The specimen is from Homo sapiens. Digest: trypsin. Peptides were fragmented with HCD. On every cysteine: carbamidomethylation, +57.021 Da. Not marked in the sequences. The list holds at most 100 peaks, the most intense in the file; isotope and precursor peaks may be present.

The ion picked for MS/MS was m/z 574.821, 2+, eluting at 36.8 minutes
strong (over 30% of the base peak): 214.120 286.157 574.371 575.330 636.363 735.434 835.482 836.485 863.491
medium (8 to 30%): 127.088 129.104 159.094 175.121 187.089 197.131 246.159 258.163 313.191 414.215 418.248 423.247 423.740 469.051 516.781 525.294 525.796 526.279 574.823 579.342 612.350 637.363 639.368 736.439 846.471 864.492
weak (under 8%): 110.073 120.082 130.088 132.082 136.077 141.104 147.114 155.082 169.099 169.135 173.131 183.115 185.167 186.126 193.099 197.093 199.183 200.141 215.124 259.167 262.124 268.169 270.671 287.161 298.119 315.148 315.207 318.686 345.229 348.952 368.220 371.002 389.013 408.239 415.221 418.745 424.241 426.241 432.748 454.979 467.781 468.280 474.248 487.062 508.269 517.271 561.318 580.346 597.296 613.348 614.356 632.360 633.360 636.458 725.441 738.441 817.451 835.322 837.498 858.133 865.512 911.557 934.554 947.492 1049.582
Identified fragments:
imm. H	110.073
int(GP-CO)	127.088
int(GP)	155.082
imm. W	159.094
y(1)	175.121
y(2)	246.159
a(2)	258.163
a(2)+i	259.167
b(2)	286.157
b(2)+i	287.161
int(WQ)	315.148
y(6)^2	318.686
y(3)	345.229
y(7)^2	368.220
b(3)	414.215
b(3)+i	415.221
y(8)-NH3^2	423.740
y(8)-NH3^2+i	424.241
y(9)-NH3^2	516.781
y(9)^2	525.294
y(9)^2+i	525.796
precursor^2	574.823
y(5)	579.342
y(5)+i	580.346
y(6)	636.363
y(6)+i	637.363
y(7)	735.434
y(7)+i	736.439
y(8)-NH3	846.471
y(8)	863.491
y(8)+i	864.492
y(9)	1049.582
Leading candidate: VWQVGPHVAR (confidence 99%)
Formula: C53H81N17O12; Theoretical neutral mass: 1147.6251 Da; Source protein: GTPase Era, mitochondrial (ERAL1, O75616); Measured neutral mass: 1147.627 Da